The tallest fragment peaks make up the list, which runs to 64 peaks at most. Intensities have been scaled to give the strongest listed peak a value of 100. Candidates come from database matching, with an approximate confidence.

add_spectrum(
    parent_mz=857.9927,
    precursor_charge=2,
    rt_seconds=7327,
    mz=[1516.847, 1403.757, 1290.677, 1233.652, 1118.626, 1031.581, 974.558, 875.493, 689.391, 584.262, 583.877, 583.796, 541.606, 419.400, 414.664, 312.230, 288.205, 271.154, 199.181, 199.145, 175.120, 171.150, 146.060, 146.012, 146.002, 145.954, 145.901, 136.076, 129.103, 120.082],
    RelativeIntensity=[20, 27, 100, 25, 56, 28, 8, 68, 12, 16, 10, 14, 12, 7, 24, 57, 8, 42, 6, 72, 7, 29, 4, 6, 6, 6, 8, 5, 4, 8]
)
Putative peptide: VVLIGDSGVGKSN(+0.98)LLSR
Certainty: unlikely
Lower-ranked matches: none
Observed mass: 1713.971 Da
Interpreted peaks: 171.15 [a2+]; 175.12 [y1+]; 199.15 [b2+]; 312.23 [b3+]; 875.49 [y8+]; 974.56 [y9+]; 1031.58 [y10+]; 1118.63 [y11+]; 1233.65 [y12+]; 1290.68 [y13+]; 1403.76 [y14+]; 1516.85 [y15+]

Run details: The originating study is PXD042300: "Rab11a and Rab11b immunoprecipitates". The sample was prepared from Homo sapiens. Experimental condition: strain: HEK293T; material: cell lysate immunoprecipitate; genotype: transient overexpression of 3xFLAG-RAB11B; treatment: pull-down bait: FLAG-RAB11B; extract: anti-FLAG M2 immunoprecipitate, SDS-PAGE in-gel trypsin digest. Proteins were proteolysed with trypsin. MS instrument: Q Exactive HF | fragmentation: HCD.